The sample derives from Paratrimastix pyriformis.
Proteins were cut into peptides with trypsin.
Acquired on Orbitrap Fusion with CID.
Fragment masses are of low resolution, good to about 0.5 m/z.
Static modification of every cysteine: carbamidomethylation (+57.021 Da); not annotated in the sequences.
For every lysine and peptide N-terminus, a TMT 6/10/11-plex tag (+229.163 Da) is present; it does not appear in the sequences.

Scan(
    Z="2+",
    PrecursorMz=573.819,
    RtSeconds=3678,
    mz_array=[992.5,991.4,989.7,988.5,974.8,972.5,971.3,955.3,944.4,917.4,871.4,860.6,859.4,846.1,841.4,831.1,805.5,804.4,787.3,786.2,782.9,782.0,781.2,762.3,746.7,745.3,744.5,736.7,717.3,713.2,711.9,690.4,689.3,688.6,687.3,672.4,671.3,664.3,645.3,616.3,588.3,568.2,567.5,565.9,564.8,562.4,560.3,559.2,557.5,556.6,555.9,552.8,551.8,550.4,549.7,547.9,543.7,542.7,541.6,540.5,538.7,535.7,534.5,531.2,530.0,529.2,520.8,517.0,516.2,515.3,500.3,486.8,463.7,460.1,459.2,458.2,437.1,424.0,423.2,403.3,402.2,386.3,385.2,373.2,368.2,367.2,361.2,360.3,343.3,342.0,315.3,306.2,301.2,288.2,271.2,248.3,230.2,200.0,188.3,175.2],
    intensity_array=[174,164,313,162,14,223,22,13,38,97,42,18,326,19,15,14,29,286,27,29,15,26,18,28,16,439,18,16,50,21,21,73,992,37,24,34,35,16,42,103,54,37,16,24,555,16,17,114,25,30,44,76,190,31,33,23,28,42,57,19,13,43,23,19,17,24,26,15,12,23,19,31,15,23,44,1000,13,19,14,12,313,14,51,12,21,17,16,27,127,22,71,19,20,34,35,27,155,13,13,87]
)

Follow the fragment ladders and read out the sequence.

With m/z 573.819 and charge 2+, the precursor has a neutral mass of 1145.623 Da.

Starting from water plus a proton (19.018), the y series reads from the C-terminus:
y1 175.2: +156.2 = R
y2 288.2: +113.0 = L/I
y3 402.2: +114.0 = N
y(n) 689.3: +287.1 = a gap that may be M + R, or T + W (this step gives no order)
y(n) 804.4: +115.1 = D
From the final y ion to the full peptide (MH+): 342.2 = L/I with the terminal +229.16

From the N-terminus, the b series, with one proton (1.007) as its origin:
b1 343.3: +342.3 = L/I with the terminal +229.16
b2 458.2: +114.9 = D
b3 559.2: +101.0 = T
b4 616.3: +57.1 = G
b5 745.3: +129.0 = E
b6 859.4: +114.1 = N
b7 972.5: +113.1 = L/I
MH+ less water exceeds the last b ion by 156.1, corresponding to R

LDTGENLR is the matched peptide, and its calculated mass is 1145.624 Da. The mass differences alone cannot distinguish L from I.

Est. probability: 99%
Matched peaks: [(175.2, "y1"), (271.2, "y2-NH3"), (288.2, "y2"), (315.3, "a1"), (343.3, "b1"), (385.2, "y3-NH3"), (386.3, "y3-NH3 M+1"), (402.2, "y3"), (403.3, "y3 M+1"), (458.2, "b2"), (459.2, "b2 M+1"), (559.2, "b3"), (560.3, "b3 M+1"), (564.8, "precursor-H2O^2"), (616.3, "b4"), (671.3, "y6-H2O"), (689.3, "y6"), (690.4, "y6 M+1"), (717.3, "a5"), (745.3, "b5"), (804.4, "y7"), (805.5, "y7 M+1"), (859.4, "b6"), (972.5, "b7")]